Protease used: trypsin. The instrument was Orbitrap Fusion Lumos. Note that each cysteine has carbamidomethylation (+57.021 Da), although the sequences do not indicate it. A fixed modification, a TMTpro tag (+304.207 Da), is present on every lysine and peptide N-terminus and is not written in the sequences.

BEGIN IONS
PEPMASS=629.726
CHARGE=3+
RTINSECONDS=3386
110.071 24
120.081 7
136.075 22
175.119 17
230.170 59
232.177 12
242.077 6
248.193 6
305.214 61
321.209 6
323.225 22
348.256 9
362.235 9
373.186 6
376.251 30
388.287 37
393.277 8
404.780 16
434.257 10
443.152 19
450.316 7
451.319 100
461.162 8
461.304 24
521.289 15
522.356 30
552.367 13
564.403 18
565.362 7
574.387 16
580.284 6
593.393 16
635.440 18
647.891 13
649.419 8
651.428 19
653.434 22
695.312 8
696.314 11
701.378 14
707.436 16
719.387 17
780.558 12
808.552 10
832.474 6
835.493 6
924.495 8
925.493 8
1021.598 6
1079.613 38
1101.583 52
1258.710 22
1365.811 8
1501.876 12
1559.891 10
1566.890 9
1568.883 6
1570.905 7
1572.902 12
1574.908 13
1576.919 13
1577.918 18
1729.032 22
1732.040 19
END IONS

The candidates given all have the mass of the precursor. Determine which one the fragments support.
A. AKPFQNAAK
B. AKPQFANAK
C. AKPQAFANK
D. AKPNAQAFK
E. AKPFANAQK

Result: A, AKPFQNAAK. Ion matches (b and y): 11 for A, 8 for B, 6 for C, 5 for D and 6 for E.

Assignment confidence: confident
Assignments:
120.081 → Imm-F
305.214 → intact tag
348.256 → a1
373.186 → PFQ internal
376.251 → b1
404.780 → b2^2
451.319 → y1
522.356 → y2
593.393 → y3
647.891 → b6^2
707.436 → y4
780.558 → a2
808.552 → b2
835.493 → y5
1079.613 → y7
1365.811 → b7